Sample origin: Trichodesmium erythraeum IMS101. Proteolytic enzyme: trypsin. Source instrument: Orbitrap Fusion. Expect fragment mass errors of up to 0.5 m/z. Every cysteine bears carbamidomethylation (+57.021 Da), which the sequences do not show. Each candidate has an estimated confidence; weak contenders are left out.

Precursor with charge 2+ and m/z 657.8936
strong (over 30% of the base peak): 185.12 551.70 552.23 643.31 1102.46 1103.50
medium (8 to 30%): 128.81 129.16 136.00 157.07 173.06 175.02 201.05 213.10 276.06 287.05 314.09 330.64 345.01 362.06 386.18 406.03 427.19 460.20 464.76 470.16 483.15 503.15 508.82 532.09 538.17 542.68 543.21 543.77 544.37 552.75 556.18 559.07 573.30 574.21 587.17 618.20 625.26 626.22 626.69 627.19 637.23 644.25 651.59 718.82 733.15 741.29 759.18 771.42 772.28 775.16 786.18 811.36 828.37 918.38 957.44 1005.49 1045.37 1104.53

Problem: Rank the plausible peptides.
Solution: VLPSFKPALSQK (0.99)

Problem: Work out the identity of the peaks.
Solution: {"y3": 362.06, "y6": 643.31, "y7": 771.42, "y7^2": 386.18, "y8": 918.38, "y9": 1005.49, "y10": 1102.46, "y10^2": 551.70, "b2": 213.10, "a2": 185.12, "y6 13C": 644.25, "y10 13C": 1103.50}

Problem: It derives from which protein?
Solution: NADH:ubiquinone reductase (non-electrogenic) (Tery_2062, Q113M1), residues 216 to 227.

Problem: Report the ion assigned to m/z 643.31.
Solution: Identity of m/z 643.31: y6 - the last 6 residues (PALSQK), charge 1+.

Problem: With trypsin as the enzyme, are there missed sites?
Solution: Zero.

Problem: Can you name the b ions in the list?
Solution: b2.